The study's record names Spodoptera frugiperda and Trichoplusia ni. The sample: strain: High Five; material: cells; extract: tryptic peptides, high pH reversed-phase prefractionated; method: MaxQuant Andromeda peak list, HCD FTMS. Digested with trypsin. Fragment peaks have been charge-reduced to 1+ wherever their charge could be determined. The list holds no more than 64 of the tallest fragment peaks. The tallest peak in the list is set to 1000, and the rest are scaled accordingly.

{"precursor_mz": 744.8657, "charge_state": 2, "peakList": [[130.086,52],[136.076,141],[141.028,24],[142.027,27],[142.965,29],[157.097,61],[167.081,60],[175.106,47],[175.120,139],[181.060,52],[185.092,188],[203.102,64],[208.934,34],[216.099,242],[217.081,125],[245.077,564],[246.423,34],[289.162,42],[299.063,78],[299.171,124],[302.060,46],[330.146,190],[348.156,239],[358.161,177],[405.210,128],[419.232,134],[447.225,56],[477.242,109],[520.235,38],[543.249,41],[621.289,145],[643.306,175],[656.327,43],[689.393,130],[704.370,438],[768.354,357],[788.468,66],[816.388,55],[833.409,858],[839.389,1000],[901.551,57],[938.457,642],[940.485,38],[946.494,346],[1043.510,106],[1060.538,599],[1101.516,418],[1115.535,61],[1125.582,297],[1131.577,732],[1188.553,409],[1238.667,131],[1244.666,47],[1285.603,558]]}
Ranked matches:
- DEIANIESQTVNR: 0.99
Formula: C60H101N19O25
Calculated mass: 1487.7216 Da
Explained intensity: 50%
Stretches of unproven order: D1-E2, S8-T10
Peak assignments: [(175.120, "y1"), (216.099, "internal-SQ"), (217.081, "a2"), (245.077, "b2"), (289.162, "y2"), (299.171, "internal-IAN"), (358.161, "b3"), (543.249, "b5"), (656.327, "b6"), (704.370, "y6"), (768.354, "b7-17"), (816.388, "y7-17"), (833.409, "y7"), (946.494, "y8"), (1043.510, "y9-17"), (1060.538, "y9"), (1101.516, "b10"), (1131.577, "y10"), (1244.666, "y11")]